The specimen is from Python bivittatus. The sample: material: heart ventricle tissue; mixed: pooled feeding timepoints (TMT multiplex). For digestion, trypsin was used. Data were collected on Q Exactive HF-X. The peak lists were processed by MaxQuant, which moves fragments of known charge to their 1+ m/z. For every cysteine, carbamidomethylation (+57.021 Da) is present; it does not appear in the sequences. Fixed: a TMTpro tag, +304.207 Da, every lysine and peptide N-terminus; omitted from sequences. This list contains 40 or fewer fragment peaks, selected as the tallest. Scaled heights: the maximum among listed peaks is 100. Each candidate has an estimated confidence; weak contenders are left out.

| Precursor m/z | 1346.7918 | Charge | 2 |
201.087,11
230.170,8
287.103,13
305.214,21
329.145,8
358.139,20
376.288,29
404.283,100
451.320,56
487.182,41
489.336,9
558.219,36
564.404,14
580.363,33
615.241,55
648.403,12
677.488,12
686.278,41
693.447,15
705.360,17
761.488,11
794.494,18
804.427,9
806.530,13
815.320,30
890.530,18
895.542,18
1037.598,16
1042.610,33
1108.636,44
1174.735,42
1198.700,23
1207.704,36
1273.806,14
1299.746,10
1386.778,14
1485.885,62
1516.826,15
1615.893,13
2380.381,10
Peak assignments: 451.320 = y1+ +K; 564.404 = y2+ +L; 677.488 = y3+ +L; 806.530 = y4+ +E; 1174.735 = y8+; 1273.806 = y9+ +V; 1485.885 = y11+ +PD; 404.283 = b1+ +V; 648.403 = b3+ +PF; 761.488 = b4+ +L; 890.530 = b5+ +E; 1037.598 = b6+ +F; 1108.636 = b7+ +A; 1207.704 = b8+ +V; 1615.893 = b12+; 376.288 = a1+; 705.360 = PFLEFA internal; 305.214 = intact tag
Call: VPFLEFAVPDVPTGIELLK, probability 0.99
Chemical formula: C117[13C]14H208N22[15N]4O33
Calculated mass: 2691.5748 Da
Precursor mass error: -2.1 ppm
Explained intensity: 53%
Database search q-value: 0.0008
Taxon: Python bivittatus
Order not fixed by the main ion series: P2-F3, P9-D10, T13-I15